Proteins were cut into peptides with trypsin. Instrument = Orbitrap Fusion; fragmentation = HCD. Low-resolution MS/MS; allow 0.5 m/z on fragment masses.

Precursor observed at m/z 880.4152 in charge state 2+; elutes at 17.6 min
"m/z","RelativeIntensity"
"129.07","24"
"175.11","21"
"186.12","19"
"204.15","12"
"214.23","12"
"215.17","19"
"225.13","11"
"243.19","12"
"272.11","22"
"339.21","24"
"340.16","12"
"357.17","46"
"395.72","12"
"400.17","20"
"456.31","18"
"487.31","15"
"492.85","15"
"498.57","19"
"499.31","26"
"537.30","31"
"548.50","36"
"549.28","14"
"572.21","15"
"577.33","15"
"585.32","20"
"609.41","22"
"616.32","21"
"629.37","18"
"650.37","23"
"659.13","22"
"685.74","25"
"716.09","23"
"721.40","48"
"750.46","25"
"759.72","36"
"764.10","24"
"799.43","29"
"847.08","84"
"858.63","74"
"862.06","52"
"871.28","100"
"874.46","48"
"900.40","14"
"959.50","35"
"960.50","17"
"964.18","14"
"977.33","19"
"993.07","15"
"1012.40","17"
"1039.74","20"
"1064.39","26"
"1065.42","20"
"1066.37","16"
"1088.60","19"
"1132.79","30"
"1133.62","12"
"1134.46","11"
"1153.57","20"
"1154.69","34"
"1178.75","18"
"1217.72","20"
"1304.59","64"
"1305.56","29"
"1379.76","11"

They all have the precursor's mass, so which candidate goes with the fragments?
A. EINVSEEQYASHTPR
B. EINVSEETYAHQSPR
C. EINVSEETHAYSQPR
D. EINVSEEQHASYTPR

Final answer: C, EINVSEETHAYSQPR. Matches (b and y ions) = 11 for A, 14 for B, 17 for C and 12 for D.

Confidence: very high
Annotation: [(175.11, "y1"), (215.17, "a2"), (225.13, "b2-H2O"), (243.19, "b2"), (272.11, "y2"), (339.21, "b3-H2O"), (357.17, "b3"), (400.17, "y3"), (456.31, "b4"), (487.31, "y4"), (609.41, "y10^2+"), (650.37, "y5"), (721.40, "y6"), (759.72, "y13^2+"), (858.63, "y7"), (871.28, "prec-H2O^2+"), (959.50, "y8"), (960.50, "y8 isotope"), (1088.60, "y9"), (1217.72, "y10"), (1304.59, "y11"), (1305.56, "y11 isotope")]